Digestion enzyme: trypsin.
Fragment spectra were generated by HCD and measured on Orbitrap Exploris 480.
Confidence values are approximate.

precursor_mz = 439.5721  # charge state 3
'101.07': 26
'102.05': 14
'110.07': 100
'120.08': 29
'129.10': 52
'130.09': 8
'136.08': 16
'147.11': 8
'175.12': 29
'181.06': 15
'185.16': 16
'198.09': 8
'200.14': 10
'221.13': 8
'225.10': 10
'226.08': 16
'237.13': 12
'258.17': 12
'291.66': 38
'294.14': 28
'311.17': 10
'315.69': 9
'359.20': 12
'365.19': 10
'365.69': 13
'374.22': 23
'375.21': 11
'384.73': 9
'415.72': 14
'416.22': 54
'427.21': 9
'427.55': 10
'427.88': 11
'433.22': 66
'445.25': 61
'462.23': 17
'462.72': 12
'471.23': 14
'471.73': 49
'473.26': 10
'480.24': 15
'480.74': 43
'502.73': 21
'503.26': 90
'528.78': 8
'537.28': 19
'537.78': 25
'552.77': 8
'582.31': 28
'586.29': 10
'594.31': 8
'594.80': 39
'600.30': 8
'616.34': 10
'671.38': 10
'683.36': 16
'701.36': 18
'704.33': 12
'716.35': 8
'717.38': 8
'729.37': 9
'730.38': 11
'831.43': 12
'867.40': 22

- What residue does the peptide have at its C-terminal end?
  Residue: arginine (R).

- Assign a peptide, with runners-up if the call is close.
  1) KM[Oxidation]GVAPTISGPSR	secure, 99%

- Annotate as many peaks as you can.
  [(175.12, "y(1)"), (291.66, "b(6)-18^2"), (359.20, "y(3)"), (416.22, "y(4)"), (471.23, "b(10)-17^2"), (503.26, "b(5)"), (582.31, "b(6)-18"), (586.29, "y(12)-17^2"), (594.80, "y(12)^2"), (616.34, "y(6)"), (683.36, "b(7)-18"), (701.36, "b(7)"), (717.38, "y(7)")]

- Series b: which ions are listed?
  b5 and b7.

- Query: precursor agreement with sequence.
  Calc. m/z 439.5712, error +2.0 ppm.

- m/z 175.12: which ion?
  m/z 175.12 corresponds to y(1), i.e. the last residue (R), charge 1+.

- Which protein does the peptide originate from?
  TldD/PmbA family protein (DWZ32_17205, A0AB37M7E5, Bacteroides intestinalis), residues 327 to 339; it is shared, with other genes numbering 2.